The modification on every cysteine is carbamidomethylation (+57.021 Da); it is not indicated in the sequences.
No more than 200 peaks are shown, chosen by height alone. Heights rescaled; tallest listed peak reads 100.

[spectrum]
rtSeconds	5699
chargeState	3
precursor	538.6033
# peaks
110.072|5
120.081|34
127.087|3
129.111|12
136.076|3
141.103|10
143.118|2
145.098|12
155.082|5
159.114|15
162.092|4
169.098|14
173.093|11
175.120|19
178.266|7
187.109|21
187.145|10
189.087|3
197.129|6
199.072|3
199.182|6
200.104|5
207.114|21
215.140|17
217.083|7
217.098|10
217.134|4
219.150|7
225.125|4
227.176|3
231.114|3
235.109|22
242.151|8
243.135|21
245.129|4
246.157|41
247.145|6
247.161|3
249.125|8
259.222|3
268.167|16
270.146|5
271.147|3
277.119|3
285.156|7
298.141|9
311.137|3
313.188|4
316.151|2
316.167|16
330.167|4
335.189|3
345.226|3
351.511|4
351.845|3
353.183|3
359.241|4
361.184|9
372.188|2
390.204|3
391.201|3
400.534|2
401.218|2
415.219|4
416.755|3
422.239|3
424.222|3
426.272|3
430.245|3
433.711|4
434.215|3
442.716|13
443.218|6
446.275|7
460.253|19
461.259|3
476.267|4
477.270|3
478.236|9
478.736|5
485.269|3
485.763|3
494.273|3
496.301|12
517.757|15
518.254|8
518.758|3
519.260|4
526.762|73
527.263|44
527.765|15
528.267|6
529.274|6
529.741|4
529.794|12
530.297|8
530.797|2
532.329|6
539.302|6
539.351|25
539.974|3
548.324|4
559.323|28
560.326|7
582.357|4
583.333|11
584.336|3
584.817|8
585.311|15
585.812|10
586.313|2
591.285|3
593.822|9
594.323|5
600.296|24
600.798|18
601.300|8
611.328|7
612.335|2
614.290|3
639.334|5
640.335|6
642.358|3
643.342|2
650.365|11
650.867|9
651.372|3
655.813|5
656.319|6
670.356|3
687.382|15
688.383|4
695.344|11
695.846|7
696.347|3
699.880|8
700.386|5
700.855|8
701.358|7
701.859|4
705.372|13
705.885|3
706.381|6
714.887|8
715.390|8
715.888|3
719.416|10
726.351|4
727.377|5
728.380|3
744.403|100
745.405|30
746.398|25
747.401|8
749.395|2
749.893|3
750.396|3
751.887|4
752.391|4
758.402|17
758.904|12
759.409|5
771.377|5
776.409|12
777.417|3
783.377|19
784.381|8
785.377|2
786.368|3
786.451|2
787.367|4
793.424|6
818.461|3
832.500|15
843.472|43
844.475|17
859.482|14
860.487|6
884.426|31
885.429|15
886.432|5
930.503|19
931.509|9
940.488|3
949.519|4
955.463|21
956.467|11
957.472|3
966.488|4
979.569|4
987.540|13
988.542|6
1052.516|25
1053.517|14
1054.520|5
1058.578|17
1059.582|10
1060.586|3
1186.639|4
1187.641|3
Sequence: ATLEFPATGDDHLAR 99%
Mods: none
Calculated mass: 1612.7845 Da
Bond coverage: 12 of 14
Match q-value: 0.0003
Protein match: DNA mismatch repair protein MutL (mutL, Q2KBX7)
Position in protein: 192-206
Organism: Rhizobium etli
Measured neutral mass: 1612.788 Da
Order not shown by the fragments: A1-T2, L3-E4
Assigned peaks: 526.762 y10++; 527.263 y10++ isotope; 246.157 y2+; 120.081 immonium F; 884.426 y8+; 1052.516 y10+; 600.296 y11++; 955.463 y9+; 175.120 y1+; 783.377 y7+; 600.798 y11++ isotope; 268.167 b3-H2O+; 316.167 internal FPA; 885.429 y8+ isotope; 517.757 y10-H2O++; 527.765 y10++ 2nd isotope; 1053.517 y10+ isotope; 442.716 y8++; 496.301 y4+; 145.098 a2+; 956.467 y9+ isotope; 173.093 b2+; 478.236 y9++; 784.381 y7+ isotope; 601.300 y11++ 2nd isotope; 518.254 y10-H2O++ isotope; 611.328 y5+; 528.267 y10++ 3rd isotope; 443.218 y8++ isotope; 656.319 y12-H2O++ isotope; 110.072 immonium H; 270.146 internal PAT; 655.813 y12-H2O++; 155.082 b2-H2O+; 886.432 y8+ 2nd isotope; 478.736 y9++ isotope; 1054.520 y10+ 2nd isotope; 433.711 y8-H2O++; 359.241 y3+; 726.351 y6+; 415.219 b4+; 591.285 y11-H2O++; 390.204 internal LEF; 247.161 y2+ isotope; 434.215 y8-H2O++ isotope; 957.472 y9+ 2nd isotope; 518.758 y10-H2O++ 2nd isotope; 785.377 y7+ 2nd isotope; 612.335 y5+ isotope
Probable second peptide in the scan: FSVGQVVDAR [z=2] - 235.109 b2+; 361.184 y3+; 391.201 b4+; 460.253 y4+; 519.260 b5+; 559.323 y5+; 687.382 y6+; 744.403 y7+; 843.472 y8+; 930.503 y9+

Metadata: This one is from Rhizobium etli CFN 42. Experimental condition: strain: CFN42; material: bacteroids from root nodules; setting: symbiosis with Phaseolus vulgaris; time: 18 days post-inoculation. The enzyme used for digestion was trypsin. Instrument: LTQ (fragmentation by HCD).